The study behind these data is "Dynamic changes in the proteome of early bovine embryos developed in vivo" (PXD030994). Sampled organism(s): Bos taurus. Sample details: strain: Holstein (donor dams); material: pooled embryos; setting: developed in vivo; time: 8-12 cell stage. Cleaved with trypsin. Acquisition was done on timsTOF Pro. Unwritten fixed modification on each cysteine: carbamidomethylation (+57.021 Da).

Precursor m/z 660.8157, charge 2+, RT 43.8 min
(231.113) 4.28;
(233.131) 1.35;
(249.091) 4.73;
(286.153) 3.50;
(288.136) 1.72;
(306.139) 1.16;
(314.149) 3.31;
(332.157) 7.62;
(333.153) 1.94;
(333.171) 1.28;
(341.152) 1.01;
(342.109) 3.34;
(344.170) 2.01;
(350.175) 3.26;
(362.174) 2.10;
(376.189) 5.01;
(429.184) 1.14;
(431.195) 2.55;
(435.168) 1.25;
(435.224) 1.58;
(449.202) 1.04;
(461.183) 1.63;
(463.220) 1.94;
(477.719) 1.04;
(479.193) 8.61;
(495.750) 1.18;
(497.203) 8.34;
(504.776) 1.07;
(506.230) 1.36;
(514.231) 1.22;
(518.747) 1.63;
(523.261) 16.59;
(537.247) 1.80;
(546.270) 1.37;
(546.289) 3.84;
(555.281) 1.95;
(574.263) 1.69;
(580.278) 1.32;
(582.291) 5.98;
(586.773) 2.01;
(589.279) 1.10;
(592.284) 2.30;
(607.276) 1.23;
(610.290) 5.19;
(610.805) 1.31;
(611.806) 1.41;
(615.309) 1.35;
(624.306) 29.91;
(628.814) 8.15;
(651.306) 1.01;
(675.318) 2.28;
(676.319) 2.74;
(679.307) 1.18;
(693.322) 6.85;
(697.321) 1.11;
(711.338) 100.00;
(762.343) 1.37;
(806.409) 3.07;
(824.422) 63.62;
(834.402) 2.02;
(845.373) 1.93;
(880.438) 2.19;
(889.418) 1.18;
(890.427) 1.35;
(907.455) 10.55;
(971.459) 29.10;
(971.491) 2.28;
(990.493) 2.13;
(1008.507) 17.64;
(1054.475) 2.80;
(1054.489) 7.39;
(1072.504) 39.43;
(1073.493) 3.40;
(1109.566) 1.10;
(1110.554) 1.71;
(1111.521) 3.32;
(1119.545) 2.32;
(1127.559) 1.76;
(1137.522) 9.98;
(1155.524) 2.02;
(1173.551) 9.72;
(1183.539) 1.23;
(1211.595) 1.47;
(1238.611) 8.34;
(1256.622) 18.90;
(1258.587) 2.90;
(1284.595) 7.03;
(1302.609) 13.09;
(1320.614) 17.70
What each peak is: b2-H2O+ at 231.113, int TM(+15.99) at 249.091, b3-H2O+ at 332.157, int TM(+15.99)L at 362.174, y3+ at 376.189, int TM(+15.99)LS at 449.202, int TTM(+15.99)L at 463.220, y8-NH3++ at 477.719, b4-H2O+ at 479.193, b4+ at 497.203, y4-NH3+ at 506.230, y4+ at 523.261, b5-CH4SO+ at 546.289, a5+ at 582.291, b5-H2O+ at 592.284, y5-NH3+ at 607.276, b5+ at 610.290, y5+ at 624.306, precursor-CH4SO++ at 628.814, b6-H2O+ at 679.307, y6-H2O+ at 693.322, b6+ at 697.321, y6+ at 711.338, y7-H2O+ at 806.409, y7+ at 824.422, y8-CH4SO+ at 907.455, y8+ at 971.459, y9-CH4SO+ at 1008.507, y9-H2O+ at 1054.489, y9+ at 1072.504, y10+ at 1173.551, precursor+ at 1320.614
Peptide: FTTM(+15.99)LSTFSNR (confidence 99%)
Modified residues: oxidation on M4 | Monoisotopic mass: 1319.6180 Da | Precursor error: -0.9 ppm | Share of listed intensity explained: 73% | Bonds covered: 8 of 10 | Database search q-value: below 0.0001 | Source protein: Oviduct-specific glycoprotein (OVGP1, Q28042) | Protein's organism: Bos taurus | Observed mass: 1319.617 Da | Residues whose order the peaks leave open: S9-R11